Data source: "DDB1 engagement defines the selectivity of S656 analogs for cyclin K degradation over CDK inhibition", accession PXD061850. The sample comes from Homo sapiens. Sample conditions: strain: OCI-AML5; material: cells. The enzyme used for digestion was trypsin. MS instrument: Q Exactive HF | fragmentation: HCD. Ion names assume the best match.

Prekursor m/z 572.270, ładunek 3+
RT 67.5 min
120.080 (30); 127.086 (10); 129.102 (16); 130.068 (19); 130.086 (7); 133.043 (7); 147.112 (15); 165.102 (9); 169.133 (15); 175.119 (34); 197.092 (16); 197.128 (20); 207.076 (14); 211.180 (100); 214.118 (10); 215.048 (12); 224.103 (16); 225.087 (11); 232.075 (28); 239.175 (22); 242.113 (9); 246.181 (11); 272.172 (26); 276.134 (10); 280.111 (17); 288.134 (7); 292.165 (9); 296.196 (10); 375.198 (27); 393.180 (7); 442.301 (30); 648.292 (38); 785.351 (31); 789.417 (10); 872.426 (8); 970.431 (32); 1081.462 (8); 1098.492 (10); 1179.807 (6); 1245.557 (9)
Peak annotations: 175.119: y1, 375.198: y3, 648.292: y6, 785.351: y7, 393.180: y7++, 970.431: y9, 1098.492: y10, 1245.557: y11, 239.175: b2, 1081.462: y10-NH3, 211.180: a2, 232.075: internal AC[+57.0215], 276.134: internal FQ, 120.080: imm. F, 133.043: imm. C(cam)
Best match: [+26.0157]-LVAC[+57.0215]FQGQHGTDAER (confidence 80%)